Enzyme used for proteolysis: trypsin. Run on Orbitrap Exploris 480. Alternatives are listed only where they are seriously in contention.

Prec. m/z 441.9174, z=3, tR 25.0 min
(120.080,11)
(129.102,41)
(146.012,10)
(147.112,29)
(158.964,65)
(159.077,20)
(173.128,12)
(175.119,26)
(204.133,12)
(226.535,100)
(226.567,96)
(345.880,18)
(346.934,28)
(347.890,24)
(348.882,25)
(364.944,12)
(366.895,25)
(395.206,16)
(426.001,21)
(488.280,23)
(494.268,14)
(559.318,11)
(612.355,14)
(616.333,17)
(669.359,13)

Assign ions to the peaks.
y(1) (147.112), y(2) (204.133), y(6) (488.280), y(7) (559.318), y(8) (616.333), b(4) (395.206), b(5) (494.268), y(1)-H2O (129.102)

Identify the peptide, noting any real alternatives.
1) GHTVVITGAGGGLGK - very strong, 99%

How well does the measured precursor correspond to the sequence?
The error is -0.2 ppm relative to the theoretical m/z of 441.9175.

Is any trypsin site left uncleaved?
The peptide contains none.

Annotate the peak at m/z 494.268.
The ion b(5) gives the peak at m/z 494.268; it corresponds to the first 5 residues (GHTVV), charge 1+.

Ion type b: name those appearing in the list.
b4 and b5.